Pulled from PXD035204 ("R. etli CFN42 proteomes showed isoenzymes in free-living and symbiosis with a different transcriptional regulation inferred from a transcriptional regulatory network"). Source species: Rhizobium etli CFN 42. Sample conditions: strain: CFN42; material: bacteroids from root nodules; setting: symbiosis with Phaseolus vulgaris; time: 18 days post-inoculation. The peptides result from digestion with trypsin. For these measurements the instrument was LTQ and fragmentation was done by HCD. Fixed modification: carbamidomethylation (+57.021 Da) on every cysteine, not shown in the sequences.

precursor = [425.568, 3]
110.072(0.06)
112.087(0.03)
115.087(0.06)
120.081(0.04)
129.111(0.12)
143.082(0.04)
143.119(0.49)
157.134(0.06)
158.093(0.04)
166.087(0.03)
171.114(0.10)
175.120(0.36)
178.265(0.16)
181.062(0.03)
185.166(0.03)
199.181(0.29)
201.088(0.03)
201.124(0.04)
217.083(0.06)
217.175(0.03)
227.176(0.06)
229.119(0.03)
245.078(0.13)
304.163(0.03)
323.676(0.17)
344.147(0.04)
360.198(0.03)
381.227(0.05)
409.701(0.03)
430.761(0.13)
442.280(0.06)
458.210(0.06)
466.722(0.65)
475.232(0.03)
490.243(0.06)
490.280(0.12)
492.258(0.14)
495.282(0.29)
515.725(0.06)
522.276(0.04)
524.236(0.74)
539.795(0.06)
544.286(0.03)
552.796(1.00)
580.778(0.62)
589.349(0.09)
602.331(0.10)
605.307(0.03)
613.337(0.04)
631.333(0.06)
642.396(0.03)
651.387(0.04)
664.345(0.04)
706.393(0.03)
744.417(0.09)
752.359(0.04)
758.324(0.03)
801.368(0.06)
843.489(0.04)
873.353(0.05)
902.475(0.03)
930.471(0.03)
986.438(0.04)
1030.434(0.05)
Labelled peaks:
- imm R-NH3, 112.09
- a2, 143.12
- y1-NH3, 158.09
- b2, 171.11
- y1, 175.12
- internal VDE, 344.15
- y6²⁺, 381.23
- y7²⁺, 430.76
- y4-NH3, 475.23
- y4, 492.26
- y8²⁺, 495.28
- y9-NH3²⁺, 544.29
- y9²⁺, 552.80
- y10²⁺, 602.33
- y5-NH3, 631.33
- y6-NH3, 744.42
- y7-NH3, 843.49
First choice: AVDEVIRPGYR 99%
Mods: none | Formula: C56H91N17O17 | Matched intensity: 40% | Backbone bonds with an ion: 7 of 10 | Source protein: Hypothetical conserved protein (RHE_CH00302, Q2KDG2)